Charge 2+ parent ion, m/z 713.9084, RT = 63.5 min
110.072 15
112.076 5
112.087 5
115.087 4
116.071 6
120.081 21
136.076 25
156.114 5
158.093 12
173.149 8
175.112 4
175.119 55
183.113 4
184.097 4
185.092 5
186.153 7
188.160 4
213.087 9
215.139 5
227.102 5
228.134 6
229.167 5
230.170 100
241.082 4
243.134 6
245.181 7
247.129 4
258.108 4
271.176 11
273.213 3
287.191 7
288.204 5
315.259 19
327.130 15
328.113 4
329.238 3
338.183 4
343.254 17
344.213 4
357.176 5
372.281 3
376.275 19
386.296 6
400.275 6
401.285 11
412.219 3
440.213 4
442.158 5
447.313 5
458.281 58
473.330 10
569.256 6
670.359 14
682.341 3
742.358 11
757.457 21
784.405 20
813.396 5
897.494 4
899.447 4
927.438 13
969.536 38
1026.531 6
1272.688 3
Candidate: (tmt)-IDPDNIEILR
Posterior probability: 99%
Chemical formula: C60[13C]4H108N15[15N]O20; Monoisotopic mass: 1425.8030 Da; Explained intensity: 65%; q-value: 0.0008; Observed mass: 1425.802 Da; Residues whose order the peaks leave open: P3-D4
Peak assignments: y1 175.119 | y2 288.204 | y3 401.285 | y6 757.457 | y8 969.536 | b1 343.254 | b2 458.281 | b4 670.359 | b5 784.405 | b6 897.494 | b7 1026.531 | y1-NH3 158.093 | y2-NH3 271.176 | a1 315.259 | internal DP-CO 185.092 | internal DP 213.087 | internal IE-CO 215.139 | internal NI 228.134 | internal IE 243.134 | internal PDN 327.130 | internal DPD 328.113 | internal NIE 357.176 | internal PDNI 440.213 | internal DPDN 442.158 | internal PDNIE 569.256 | internal PDNIEI 682.341 | imm(R-NH3) 112.087 | whole tag 230.170

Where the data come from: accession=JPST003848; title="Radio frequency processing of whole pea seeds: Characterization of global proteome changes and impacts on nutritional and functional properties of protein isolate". Species: Lathyrus oleraceus subsp. oleraceus. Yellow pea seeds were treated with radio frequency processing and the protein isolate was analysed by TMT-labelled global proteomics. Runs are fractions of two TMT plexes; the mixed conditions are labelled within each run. Conditions of this sample: material: seed protein isolate. Enzyme used for proteolysis: trypsin. Acquisition details: instrument Q Exactive, fragmentation HCD.